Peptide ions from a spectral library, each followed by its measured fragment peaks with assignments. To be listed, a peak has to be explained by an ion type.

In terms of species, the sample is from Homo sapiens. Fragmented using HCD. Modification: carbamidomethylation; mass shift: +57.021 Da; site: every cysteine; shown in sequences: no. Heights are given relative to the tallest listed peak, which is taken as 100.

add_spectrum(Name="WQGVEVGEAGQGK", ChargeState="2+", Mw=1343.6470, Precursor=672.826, mz=[129.065, 129.102, 130.086, 147.112, 159.091, 169.060, 187.071, 204.133, 287.149, 298.117, 315.144, 315.163, 332.192, 355.138, 372.165, 389.212, 443.238, 454.205, 460.249, 471.234, 570.783, 579.789, 583.247, 589.290, 600.272, 646.312, 664.317, 682.315, 699.342, 745.380, 856.411, 874.424, 885.404, 973.489, 1012.498, 1030.513, 1158.571], I=[2, 10, 3, 8, 63, 2, 2, 10, 7, 44, 49, 3, 2, 2, 13, 17, 8, 3, 18, 8, 5, 7, 4, 3, 3, 43, 23, 2, 6, 27, 7, 42, 3, 11, 2, 100, 2], label=["internal AG", "y1-H2O", "y1-NH3", "y1", "W immonium", "internal GE-H2O", "internal GE", "y2", "a2", "b2-NH3", "b2", "y3-NH3", "y3", "b3-NH3", "b3", "y4", "a4", "b4-NH3", "y5", "b4", "y12-H2O^2+", "y12^2+", "b5-NH3", "y6", "b5", "y7", "parent-NH3^2+", "b6-NH3", "b6", "y8", "y9-H2O", "y9", "b8", "y10", "y11-H2O", "y11", "y12"])
Chance of being right: 99%

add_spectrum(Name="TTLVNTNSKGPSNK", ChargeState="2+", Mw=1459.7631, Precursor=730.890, mz=[129.103, 130.087, 147.113, 175.108, 185.092, 185.165, 187.145, 203.103, 213.160, 215.140, 216.098, 216.134, 261.156, 298.176, 316.188, 415.255, 445.242, 502.263, 515.252, 573.297, 630.348, 717.385, 831.430, 932.473, 1028.504, 1029.493, 1046.531, 1128.573, 1145.579], I=[76, 20, 10, 17, 47, 18, 4, 43, 5, 7, 5, 7, 7, 100, 26, 4, 7, 36, 5, 8, 8, 16, 16, 9, 6, 22, 33, 6, 9], label=["y1-H2O", "y1-NH3", "y1", "a2", "b2-H2O", "internal LV-CO", "internal TL-CO", "b2", "internal LV", "internal TL", "internal NT", "internal SK", "y2", "b3-H2O", "b3", "b4", "y4", "y5", "y10-NH3^2+", "y11^2+", "b6", "y7", "b8", "y9", "y10-H2O", "y10-NH3", "y10", "y11-NH3", "y11"])
Chance of being right: 99%

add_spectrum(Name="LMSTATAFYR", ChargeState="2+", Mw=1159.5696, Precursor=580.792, mz=[86.097, 104.053, 120.081, 136.076, 171.076, 175.119, 189.088, 217.137, 245.131, 320.158, 468.224, 485.252, 556.287, 657.334, 728.372, 829.415, 898.440, 916.450, 1047.488], I=[93, 5, 11, 15, 4, 20, 3, 79, 21, 3, 4, 3, 10, 24, 26, 13, 6, 100, 11], label=["L/I immonium", "M immonium", "F immonium", "Y immonium", "internal ST-H2O", "y1", "internal ST", "a2", "b2", "internal TAF", "y3-NH3", "y3", "y4", "y5", "y6", "y7", "y8-H2O", "y8", "y9"])
Chance of being right: 99%